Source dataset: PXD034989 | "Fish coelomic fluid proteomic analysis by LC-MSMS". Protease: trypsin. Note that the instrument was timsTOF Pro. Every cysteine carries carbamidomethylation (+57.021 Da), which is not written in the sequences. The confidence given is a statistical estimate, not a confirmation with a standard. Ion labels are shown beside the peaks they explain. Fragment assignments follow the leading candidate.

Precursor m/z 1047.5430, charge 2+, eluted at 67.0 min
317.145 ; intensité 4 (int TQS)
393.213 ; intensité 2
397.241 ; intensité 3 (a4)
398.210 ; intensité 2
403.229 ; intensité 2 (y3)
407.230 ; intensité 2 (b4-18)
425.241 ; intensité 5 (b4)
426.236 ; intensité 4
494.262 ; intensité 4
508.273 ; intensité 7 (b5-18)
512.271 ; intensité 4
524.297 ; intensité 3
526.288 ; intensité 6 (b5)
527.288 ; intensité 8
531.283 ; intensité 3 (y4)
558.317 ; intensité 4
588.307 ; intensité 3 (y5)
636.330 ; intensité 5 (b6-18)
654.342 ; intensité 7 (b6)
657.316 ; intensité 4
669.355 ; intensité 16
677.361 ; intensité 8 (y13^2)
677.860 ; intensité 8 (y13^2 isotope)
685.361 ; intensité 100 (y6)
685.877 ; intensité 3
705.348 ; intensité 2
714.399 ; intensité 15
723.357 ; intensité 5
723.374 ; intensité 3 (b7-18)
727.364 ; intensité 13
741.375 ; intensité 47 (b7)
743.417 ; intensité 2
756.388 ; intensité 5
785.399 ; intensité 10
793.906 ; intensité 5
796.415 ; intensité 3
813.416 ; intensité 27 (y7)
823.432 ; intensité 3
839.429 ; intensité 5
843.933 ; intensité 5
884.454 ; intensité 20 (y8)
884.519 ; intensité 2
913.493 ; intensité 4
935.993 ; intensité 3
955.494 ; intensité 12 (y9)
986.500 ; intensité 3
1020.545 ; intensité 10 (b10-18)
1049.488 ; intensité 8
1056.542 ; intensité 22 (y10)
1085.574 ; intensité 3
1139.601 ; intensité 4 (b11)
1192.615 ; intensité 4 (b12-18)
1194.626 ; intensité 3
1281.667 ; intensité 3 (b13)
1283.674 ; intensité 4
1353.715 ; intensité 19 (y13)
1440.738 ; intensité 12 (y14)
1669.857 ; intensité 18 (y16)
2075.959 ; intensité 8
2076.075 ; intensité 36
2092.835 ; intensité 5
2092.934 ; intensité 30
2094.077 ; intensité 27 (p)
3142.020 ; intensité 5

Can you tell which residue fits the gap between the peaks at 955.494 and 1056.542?
The residue mass of threonine (T) is 101.048, which matches the gap of 101.048.

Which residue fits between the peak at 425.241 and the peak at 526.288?
The two peaks differ by 101.047; this matches threonine (T), residue mass 101.048.

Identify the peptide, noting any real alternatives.
[-17.0265]-QITVTQSPSITAAQPGQEVR, 99%

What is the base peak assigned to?
Peak at m/z 685.361, assigned y6: the last 6 residues (PGQEVR), charge 1+.

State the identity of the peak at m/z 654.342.
The identity of the m/z 654.342 peak is b6: the first 6 residues (QITVTQ), charge 1+.

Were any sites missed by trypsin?
None.

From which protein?
Ig-like domain-containing protein (A0A8C1RBM6, Cyprinus carpio), residues 42 to 61 (shared; other genes: 3).